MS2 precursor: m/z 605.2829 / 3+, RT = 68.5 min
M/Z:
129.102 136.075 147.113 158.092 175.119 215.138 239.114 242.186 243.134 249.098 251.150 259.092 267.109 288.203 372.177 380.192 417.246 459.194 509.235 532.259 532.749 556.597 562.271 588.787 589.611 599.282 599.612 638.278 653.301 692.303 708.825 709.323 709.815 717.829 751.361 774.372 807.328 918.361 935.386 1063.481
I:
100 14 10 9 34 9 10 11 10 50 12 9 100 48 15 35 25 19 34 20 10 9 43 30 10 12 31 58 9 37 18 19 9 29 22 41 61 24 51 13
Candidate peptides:
1. (ac)-SHLEELKQDC(cam)DELR	0.99
PTMs: acetylation on the N-terminus and carbamidomethylation on C10
Calculated monoisotopic mass: 1812.8312 Da
Error: -2.4 ppm
Organism: Nematostella vectensis
Observed mass: 1812.827 Da
Residues whose order the peaks leave open: C10-D11
Assignments: y1 175.119; y2 288.203; y3 417.246; y5 692.303; y6 807.328; y7 935.386; y8 1063.481; y9 2+ 588.787; y11 2+ 717.829; y12 2+ 774.372; y13 3+ 562.271; b2 267.109; b3 380.192; b4 509.235; b5 638.278; b6 751.361; y1-NH3 158.092; y7-NH3 918.361; y7-H2O 2+ 459.194; y11-H2O 2+ 708.825; y11-NH3 2+ 709.323; b2-H2O 249.098; a2 239.114; precursor-H2O 3+ 599.282; precursor-NH3 3+ 599.612; internal LE-CO 215.138; internal LK 242.186; internal LE 243.134; internal HL 251.150; internal EE 259.092; internal LEE 372.177

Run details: The sample material stems from Nematostella vectensis. For digestion, trypsin was used. Run on Q Exactive, fragmented with HCD.